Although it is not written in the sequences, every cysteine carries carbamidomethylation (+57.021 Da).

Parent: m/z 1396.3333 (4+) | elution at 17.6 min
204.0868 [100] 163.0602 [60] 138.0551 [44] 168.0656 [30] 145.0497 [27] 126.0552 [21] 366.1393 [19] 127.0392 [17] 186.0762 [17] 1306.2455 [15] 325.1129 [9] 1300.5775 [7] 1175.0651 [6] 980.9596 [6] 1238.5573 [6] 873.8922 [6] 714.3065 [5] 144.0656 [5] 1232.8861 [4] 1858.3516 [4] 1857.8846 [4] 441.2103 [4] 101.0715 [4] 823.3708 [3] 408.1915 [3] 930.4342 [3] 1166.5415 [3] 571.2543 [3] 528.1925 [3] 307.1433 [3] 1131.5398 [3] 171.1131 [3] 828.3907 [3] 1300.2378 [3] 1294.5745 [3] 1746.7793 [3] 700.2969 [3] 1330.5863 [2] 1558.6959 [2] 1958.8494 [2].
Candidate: TPQNSADCTYNLSSTLTLTSTQYNSHKEYTCK carrying about 1867 Da of N-glycan of unsettled composition, taking the precursor as the M+2 isotope peak (90%)
Observed mass: 5581.304 Da
What each peak is:
101.0715,immonium Q
138.0551,HexNAc fragment
144.0656,HexNAc fragment
168.0656,HexNAc-2H2O
171.1131,a2
186.0762,HexNAc-H2O
204.0868,HexNAc
307.1433,y2
366.1393,HexHexNAc
408.1915,y3
441.2103,b4
528.1925,Hex2HexNAc
571.2543,y4
700.2969,y5
714.3065,b7
823.3708,y13^2
828.3907,y6
873.8922,y14^2
930.4342,y15^2
980.9596,y16^2
1131.5398,y19^2
1175.0651,y20^2
1238.5573,Y0^3
1306.2455,Y1^3
1558.6959,y12
1746.7793,y14

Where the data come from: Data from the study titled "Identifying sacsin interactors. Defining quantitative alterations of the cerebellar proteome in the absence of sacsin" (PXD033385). Species listed for the study: Homo sapiens and Mus musculus. Sample conditions: strain: SH-SY5Y; material: SH-SY5Y cells differentiated into neurons; genotype: SACS knockout; treatment: anti-sacsin immunoprecipitation; extract: sacsin immunoprecipitation eluate; method: Q Exactive HF. The proteins were cleaved with trypsin. These are HCD spectra.